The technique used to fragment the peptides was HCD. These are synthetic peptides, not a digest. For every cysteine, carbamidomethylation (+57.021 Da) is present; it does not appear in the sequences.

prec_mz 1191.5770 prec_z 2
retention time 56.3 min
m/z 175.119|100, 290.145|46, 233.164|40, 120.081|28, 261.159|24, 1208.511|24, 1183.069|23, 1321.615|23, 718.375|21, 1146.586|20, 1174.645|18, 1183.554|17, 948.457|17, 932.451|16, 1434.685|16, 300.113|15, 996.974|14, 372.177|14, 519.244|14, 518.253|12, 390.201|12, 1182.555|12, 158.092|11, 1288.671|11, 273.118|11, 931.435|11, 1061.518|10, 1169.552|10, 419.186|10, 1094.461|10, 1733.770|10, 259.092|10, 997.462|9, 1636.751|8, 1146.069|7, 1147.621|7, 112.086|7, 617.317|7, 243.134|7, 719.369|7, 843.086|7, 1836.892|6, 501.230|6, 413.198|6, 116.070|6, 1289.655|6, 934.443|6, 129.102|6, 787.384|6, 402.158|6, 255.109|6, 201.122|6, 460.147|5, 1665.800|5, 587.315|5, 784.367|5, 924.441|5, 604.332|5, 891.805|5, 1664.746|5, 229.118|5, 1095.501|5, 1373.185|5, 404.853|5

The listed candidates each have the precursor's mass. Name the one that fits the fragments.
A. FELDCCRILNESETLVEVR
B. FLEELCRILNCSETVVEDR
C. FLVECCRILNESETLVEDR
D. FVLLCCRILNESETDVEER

The answer is B.

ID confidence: confident
Annotation:
| m/z | ion |
|---|---|
| 112.086 | imm. R-NH3 |
| 120.081 | imm. F |
| 158.092 | y1-NH3 |
| 175.119 | y1 |
| 201.122 | int TV |
| 229.118 | int VE |
| 233.164 | a2 |
| 243.134 | int LE |
| 259.092 | int EE |
| 261.159 | b2 |
| 273.118 | y2-NH3 |
| 290.145 | y2 |
| 372.177 | int LEE |
| 390.201 | b3 |
| 402.158 | y3-NH3 |
| 419.186 | y3 |
| 501.230 | b4-H2O |
| 518.253 | y4 |
| 519.244 | b4 |
| 617.317 | y5 |
| 718.375 | y6 |
| 787.384 | y13-NH3(2+) |
| 924.441 | b15-NH3(2+) |
| 931.435 | b7-NH3 |
| 932.451 | y15(2+) |
| 934.443 | y8 |
| 948.457 | b7 |
| 996.974 | y16(2+) |
| 1094.461 | y9 |
| 1095.501 | b18-H2O(2+) |
| 1174.645 | b9 |
| 1182.555 | prec-H2O(2+) |
| 1183.069 | prec-NH3(2+) |
| 1208.511 | y10 |
| 1288.671 | b10 |
| 1321.615 | y11 |
| 1434.685 | y12 |
| 1664.746 | b13 |
| 1733.770 | y14-NH3 |